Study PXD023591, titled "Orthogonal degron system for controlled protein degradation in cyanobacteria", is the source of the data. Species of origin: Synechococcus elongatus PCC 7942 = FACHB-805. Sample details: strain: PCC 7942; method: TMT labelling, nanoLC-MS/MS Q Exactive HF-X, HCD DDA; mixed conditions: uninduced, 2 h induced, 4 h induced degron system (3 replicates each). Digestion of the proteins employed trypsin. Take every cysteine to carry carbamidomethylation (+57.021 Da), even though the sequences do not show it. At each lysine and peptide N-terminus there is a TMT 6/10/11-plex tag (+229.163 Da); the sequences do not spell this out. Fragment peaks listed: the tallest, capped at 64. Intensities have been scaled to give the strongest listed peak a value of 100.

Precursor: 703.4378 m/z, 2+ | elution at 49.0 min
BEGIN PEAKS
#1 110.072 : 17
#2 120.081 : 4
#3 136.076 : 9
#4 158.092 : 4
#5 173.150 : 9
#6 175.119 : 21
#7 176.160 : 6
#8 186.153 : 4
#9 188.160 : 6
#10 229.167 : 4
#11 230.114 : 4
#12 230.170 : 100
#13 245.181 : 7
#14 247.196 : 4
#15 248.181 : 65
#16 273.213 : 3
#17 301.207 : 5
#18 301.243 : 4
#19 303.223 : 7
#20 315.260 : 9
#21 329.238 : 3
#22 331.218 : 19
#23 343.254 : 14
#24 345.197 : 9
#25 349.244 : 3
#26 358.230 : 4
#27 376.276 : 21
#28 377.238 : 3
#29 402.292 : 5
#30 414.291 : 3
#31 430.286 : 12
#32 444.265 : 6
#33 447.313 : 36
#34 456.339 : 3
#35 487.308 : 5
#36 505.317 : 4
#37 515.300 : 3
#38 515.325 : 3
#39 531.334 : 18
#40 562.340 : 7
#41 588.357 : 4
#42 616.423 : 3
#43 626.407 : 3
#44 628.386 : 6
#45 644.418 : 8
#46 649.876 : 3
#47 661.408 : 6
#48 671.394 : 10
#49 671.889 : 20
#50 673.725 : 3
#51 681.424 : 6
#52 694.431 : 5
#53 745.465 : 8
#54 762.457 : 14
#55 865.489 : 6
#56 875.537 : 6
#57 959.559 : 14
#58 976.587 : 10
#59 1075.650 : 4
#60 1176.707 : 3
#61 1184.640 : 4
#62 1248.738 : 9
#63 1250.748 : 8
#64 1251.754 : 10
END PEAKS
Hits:
  TVTITVDAK, probability 0.99
Chemical formula: C57[13C]8H114N12[15N]2O19
Precursor mass error: +1.2 ppm
Share of listed intensity explained: 47%
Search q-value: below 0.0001
From protein: Gamma-glutamyl phosphate reductase (proA, Q31KX4)
Observed mass: 1404.861 Da
Explained peaks:
ion	m/z
y1	376.28
y2	447.31
y3	562.34
y4	661.41
y5	762.46
y6	875.54
y7	976.59
y8	1075.65
b1	331.22
b2	430.29
b3	531.33
b4	644.42
b5	745.47
b7	959.56
b4-H2O	626.41
a1	303.22
a2	402.29
a4	616.42
prec-H2O^2+	694.43
tag ion	230.17